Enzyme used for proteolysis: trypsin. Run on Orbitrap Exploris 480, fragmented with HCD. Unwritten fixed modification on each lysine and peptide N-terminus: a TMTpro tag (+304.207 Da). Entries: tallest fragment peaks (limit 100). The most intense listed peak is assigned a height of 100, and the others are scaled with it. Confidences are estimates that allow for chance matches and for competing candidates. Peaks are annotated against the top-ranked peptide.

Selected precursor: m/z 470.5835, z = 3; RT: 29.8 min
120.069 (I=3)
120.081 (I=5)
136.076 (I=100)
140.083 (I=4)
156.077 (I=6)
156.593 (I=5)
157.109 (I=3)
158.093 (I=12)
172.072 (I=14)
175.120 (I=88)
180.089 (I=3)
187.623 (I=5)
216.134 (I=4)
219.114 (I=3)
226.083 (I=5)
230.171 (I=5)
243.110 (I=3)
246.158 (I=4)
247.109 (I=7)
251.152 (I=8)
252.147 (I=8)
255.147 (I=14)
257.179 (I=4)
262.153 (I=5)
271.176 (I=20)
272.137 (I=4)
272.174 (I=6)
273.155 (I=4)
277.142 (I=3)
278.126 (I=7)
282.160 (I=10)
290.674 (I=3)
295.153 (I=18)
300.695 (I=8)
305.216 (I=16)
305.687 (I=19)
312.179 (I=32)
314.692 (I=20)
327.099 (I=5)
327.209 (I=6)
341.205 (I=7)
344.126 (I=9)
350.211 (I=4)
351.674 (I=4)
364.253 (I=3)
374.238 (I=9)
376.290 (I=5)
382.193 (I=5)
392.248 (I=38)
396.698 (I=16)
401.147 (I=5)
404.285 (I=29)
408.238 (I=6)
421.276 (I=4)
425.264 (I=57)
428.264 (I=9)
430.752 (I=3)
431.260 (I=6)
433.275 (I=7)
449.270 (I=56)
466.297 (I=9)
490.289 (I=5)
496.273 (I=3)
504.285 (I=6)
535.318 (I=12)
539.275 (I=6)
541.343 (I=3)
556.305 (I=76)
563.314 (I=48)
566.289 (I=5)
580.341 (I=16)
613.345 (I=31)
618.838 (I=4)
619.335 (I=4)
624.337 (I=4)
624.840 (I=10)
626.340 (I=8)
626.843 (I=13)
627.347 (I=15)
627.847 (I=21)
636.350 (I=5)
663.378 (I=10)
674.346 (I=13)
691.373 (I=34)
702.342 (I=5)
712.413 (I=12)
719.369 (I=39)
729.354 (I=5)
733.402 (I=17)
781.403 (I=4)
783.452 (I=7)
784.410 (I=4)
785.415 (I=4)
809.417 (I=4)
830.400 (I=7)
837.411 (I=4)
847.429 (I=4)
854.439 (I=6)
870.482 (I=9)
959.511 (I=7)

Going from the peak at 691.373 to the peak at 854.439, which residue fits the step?
Here the gap is 163.066, a match for tyrosine (Y) with its residue mass of 163.063.

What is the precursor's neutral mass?
Neutral mass: 1408.729 Da; formula: (m/z − 1.00728) × 3.

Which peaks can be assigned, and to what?
175.120 y_1
312.179 y_2
156.593 y_2 2+
425.264 y_3
556.305 y_4
719.369 y_5
847.429 y_6
392.248 b_1
449.270 b_2
563.314 b_3
691.373 b_4
854.439 b_5
157.109 y_1-H2O
158.093 y_1-NH3
295.153 y_2-NH3
408.238 y_3-NH3
539.275 y_4-NH3
702.342 y_5-NH3
351.674 y_5-NH3 2+
830.400 y_6-NH3
431.260 b_2-H2O
674.346 b_4-NH3
837.411 b_5-NH3
364.253 a_1
421.276 a_2
535.318 a_3
663.378 a_4
172.072 internal GN
243.110 internal NQ
251.152 internal LH
382.193 internal MLH
136.076 Imm-Y
305.216 whole tag

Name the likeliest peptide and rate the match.
* SGNQYMLHR	0.99